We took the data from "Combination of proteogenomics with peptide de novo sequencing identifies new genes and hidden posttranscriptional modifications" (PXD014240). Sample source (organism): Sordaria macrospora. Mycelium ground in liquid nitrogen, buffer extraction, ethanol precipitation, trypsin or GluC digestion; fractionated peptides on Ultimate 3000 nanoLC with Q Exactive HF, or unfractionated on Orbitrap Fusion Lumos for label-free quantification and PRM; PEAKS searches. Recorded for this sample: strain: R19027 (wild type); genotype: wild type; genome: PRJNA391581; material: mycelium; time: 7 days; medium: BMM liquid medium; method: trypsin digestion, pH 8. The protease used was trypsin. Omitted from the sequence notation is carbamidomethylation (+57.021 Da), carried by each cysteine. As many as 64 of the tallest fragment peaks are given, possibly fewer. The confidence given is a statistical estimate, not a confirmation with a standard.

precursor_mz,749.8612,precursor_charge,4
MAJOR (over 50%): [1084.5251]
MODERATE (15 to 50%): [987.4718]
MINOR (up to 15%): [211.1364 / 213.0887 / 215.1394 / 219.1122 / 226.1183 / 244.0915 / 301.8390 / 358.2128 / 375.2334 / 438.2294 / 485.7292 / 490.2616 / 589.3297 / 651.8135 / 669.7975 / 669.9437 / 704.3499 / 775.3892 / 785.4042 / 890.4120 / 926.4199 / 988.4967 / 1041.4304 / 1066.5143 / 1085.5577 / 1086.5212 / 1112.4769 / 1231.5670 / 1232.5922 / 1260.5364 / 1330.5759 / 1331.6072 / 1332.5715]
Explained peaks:
375.2334  y(3)
490.2616  y(4)
589.3297  y(5)
704.3499  y(6)
775.3892  y(7)
890.4120  y(8)
987.4718  y(9)
1084.5251  y(10)
785.4042  y(14)²⁺
219.1122  b(2)
926.4199  b(7)
1330.5759  b(11)
358.2128  y(3)-NH3
485.7292  y(9)-NH3²⁺
1066.5143  y(10)-H2O
213.0887  int(PD)
226.1183  int(PQ)
Putative peptide: AFPFHYYFADAPQPLFPPDADVDTVR (confidence 90%)
Formula: C144H194N32O39; Intensity explained: 80%; Bond coverage: 12 of 25; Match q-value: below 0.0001; Protein: Pre-mRNA-splicing factor (SMACR_02141, A0A8S8ZTB4); Protein's organism: Sordaria macrospora